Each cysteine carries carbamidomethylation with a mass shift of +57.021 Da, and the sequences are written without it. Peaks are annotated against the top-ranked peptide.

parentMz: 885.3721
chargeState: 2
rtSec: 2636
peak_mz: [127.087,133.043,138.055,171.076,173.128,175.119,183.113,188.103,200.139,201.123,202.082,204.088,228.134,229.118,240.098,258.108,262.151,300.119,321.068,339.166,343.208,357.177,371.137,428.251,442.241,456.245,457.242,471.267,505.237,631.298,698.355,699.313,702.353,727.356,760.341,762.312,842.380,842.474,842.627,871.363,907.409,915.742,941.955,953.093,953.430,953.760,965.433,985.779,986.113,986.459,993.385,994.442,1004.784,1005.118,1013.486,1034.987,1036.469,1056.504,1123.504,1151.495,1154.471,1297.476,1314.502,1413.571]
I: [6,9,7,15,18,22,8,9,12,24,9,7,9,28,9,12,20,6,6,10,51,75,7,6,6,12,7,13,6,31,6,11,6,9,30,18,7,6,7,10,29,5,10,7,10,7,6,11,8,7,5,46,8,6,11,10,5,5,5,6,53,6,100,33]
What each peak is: y1 = 175.119; y3 = 343.208; y4 = 471.267; y5 = 631.298; y6 = 760.341; y7 = 907.409; y8 = 994.442; y9 = 1154.471; y10 = 1314.502; y11 = 1413.571; b2 = 229.118; b3 = 357.177; b4 = 456.245; y10-17 = 1297.476; y12-18^2 = 762.312; b3-18 = 339.166; b8-17 = 993.385; a2 = 201.123; a4 = 428.251; internal QV-28 = 200.139; internal QV = 228.134; internal EQ-18 = 240.098; internal EQ = 258.108; internal CC = 321.068; immonium C(cam) = 133.043
Ranked matches:
- VEQVCCSFECQPAR	99%
Mods: only the fixed ones
Elemental formula: C71H112N22O25S3
Calculated mass: 1768.7331 Da
Protein: Collagen alpha-1(VI) chain (COL6A1, P12109)
Species: Homo sapiens
Observed mass: 1768.730 Da
Termini: one end was not made by the enzyme

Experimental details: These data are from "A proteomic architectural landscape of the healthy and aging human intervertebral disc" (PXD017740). Sample species: Homo sapiens. Sample details: material: intervertebral disc; extract: 4M guanidine hydrochloride extract, tryptic peptides; fraction: high pH reversed-phase fraction 2. The digest was prepared with trypsin. Peptides were fragmented with HCD and the spectra were recorded on Orbitrap Fusion Lumos.